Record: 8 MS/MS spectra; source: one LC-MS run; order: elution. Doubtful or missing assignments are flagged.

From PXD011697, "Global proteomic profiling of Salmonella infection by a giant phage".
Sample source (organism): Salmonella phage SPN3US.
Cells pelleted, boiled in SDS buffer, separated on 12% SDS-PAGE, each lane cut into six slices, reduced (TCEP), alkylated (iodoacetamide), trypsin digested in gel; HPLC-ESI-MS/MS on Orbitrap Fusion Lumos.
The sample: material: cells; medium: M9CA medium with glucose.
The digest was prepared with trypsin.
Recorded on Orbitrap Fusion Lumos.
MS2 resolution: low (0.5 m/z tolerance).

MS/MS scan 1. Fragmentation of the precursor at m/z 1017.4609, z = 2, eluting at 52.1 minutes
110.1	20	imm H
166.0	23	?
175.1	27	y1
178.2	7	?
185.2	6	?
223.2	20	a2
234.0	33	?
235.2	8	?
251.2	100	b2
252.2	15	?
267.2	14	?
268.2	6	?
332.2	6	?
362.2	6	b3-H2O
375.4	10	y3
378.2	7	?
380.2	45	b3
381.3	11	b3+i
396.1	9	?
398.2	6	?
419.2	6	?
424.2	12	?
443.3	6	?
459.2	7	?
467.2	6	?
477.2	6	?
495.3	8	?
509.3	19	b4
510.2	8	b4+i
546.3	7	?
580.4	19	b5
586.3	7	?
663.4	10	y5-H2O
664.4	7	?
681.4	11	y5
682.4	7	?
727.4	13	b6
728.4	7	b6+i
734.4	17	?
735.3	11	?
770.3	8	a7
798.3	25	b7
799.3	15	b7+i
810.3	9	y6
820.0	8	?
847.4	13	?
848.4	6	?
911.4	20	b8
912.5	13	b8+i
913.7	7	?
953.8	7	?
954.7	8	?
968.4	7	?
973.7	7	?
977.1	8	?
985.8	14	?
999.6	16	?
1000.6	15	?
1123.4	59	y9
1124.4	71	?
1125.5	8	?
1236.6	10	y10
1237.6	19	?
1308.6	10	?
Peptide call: LHEEAM(ox)ALPSEEE(me)YAER, probability 70% / LHEEAM(ox)ALPSEEEYAE(me)R, probability 15%

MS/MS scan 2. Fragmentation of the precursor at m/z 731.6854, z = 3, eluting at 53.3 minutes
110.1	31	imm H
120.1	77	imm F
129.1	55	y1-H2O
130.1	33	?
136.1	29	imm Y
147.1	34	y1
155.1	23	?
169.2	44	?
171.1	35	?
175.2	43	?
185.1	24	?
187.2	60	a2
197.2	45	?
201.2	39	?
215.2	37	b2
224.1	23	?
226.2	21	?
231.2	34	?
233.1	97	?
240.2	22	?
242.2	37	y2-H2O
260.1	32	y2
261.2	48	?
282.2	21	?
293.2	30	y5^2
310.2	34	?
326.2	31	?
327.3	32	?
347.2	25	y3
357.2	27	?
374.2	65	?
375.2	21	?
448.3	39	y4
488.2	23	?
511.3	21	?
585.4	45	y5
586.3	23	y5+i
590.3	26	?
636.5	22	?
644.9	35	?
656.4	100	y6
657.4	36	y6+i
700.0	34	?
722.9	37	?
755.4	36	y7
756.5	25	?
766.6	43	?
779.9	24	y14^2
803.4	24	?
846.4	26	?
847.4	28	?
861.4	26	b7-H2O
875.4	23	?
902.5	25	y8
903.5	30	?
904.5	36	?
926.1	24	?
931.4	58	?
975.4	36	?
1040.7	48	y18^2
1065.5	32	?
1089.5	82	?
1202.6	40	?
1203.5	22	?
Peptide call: ITEYEKDEN(-nh3)GEFVAHTSLK, probability 60%

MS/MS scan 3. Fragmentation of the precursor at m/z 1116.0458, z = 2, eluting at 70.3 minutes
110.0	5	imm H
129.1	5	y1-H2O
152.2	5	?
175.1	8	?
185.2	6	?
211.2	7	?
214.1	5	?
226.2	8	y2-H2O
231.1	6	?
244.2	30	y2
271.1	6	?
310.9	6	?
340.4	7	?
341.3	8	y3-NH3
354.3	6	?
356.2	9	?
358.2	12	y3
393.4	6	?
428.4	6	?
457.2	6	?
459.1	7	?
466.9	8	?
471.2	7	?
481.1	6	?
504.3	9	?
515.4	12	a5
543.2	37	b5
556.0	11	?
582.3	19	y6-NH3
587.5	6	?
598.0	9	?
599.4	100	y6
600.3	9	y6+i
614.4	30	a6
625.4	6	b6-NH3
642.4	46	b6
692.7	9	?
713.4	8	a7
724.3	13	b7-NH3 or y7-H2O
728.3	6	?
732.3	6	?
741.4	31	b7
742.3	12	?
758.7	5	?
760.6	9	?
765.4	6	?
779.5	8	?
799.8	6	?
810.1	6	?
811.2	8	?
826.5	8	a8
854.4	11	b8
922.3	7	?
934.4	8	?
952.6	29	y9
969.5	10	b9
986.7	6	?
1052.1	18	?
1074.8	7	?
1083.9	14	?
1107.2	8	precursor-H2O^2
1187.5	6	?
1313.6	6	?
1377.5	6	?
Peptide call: GQYGHVVIDM(ox)YPLE(me)PGSNPK, probability 85%
Theoretical neutral mass: 2230.0729 Da

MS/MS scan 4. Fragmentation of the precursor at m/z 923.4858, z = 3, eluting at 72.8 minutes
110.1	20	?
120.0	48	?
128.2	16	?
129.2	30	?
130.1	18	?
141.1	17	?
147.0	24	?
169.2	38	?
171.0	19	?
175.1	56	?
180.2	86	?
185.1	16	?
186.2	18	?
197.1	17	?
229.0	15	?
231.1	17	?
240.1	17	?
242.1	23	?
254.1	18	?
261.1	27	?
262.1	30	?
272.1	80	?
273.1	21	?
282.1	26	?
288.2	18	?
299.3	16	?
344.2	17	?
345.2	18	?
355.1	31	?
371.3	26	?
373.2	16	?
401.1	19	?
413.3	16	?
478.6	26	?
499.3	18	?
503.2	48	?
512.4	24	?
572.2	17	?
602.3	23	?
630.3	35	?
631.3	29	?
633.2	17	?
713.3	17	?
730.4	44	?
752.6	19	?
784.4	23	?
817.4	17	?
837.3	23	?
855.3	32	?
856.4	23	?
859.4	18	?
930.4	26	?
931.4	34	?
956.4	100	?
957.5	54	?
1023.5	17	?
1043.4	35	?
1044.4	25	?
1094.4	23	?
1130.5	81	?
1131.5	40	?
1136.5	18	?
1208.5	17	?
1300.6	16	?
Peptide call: no reliable match

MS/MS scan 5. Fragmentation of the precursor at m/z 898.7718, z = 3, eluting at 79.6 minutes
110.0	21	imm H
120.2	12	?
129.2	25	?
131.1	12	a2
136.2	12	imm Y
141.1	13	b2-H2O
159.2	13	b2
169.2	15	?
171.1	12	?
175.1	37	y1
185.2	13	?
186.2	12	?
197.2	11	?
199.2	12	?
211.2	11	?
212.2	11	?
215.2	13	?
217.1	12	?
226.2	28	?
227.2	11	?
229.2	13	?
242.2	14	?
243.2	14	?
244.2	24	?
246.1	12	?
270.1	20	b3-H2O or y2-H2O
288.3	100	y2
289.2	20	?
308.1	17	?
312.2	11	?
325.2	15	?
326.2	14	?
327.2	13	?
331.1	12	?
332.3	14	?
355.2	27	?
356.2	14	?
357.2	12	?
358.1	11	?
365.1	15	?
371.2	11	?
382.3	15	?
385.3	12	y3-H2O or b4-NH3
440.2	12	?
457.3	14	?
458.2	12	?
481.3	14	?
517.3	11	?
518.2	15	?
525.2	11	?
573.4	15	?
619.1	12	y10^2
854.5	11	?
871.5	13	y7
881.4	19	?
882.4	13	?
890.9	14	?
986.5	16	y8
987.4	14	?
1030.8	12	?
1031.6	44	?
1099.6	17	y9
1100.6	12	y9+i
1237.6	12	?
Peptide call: ASENMTPQEYIGHHLN(deam)NLQLDLR, probability 70%

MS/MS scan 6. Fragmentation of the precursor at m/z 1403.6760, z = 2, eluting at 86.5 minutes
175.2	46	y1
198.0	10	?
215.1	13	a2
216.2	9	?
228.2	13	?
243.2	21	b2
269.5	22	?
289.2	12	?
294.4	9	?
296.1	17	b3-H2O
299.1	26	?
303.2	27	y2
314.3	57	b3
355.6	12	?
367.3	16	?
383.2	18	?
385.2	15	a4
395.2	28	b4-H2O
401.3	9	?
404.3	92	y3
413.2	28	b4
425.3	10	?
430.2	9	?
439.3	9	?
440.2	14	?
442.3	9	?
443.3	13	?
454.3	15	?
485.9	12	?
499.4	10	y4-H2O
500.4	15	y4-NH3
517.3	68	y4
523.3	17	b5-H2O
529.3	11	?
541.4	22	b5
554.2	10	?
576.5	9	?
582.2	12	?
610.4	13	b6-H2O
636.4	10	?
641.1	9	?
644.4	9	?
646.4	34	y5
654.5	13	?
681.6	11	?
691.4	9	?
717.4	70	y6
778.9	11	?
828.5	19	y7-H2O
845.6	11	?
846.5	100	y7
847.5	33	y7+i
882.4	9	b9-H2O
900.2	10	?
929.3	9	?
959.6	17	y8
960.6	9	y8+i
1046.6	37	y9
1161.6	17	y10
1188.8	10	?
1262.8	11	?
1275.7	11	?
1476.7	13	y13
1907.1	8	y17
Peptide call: ELAVQSANSTNSQSDLDSIQ(deam)AEITQR, probability 98%
Theoretical neutral mass: 2805.3264 Da

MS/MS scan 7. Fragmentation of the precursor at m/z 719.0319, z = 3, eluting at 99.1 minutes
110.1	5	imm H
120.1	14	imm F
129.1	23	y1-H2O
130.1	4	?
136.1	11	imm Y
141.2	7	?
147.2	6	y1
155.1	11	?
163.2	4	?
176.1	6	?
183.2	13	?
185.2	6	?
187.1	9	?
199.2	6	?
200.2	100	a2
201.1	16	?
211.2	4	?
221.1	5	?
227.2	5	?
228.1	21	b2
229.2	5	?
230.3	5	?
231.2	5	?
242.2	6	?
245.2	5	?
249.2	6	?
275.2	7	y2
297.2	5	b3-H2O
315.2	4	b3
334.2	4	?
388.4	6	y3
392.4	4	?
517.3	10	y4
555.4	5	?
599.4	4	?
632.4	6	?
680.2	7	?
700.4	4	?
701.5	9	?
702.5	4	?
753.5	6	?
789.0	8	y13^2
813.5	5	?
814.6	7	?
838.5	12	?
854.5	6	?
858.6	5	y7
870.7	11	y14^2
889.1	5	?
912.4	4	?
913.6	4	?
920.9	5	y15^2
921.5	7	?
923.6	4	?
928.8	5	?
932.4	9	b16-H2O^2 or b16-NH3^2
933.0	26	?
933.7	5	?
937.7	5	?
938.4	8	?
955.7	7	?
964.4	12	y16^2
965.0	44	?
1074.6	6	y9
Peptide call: NISTYAM(ox)HFTN(deam)LLDELKK, probability 95%
Theoretical neutral mass: 2154.0667 Da

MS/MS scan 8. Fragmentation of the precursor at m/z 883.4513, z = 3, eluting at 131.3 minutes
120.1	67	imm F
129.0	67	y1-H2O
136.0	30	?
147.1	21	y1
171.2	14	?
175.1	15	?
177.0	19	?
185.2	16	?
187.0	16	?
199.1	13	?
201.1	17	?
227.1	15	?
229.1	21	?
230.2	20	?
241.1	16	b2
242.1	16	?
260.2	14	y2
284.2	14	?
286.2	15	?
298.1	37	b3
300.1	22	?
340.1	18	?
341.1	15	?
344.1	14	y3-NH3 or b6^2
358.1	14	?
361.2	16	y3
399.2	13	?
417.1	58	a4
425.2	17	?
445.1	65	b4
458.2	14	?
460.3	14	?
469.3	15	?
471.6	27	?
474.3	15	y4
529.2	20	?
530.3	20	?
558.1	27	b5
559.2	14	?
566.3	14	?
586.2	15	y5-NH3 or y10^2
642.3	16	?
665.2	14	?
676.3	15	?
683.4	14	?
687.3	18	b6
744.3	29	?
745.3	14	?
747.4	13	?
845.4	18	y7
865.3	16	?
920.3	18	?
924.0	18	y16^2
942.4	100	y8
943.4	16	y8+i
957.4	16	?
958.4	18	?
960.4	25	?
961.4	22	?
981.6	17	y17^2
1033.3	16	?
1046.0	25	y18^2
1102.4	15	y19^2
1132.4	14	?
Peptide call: (pyro)-EEGFIEDFKVEGDTKPELELTLK, probability 75%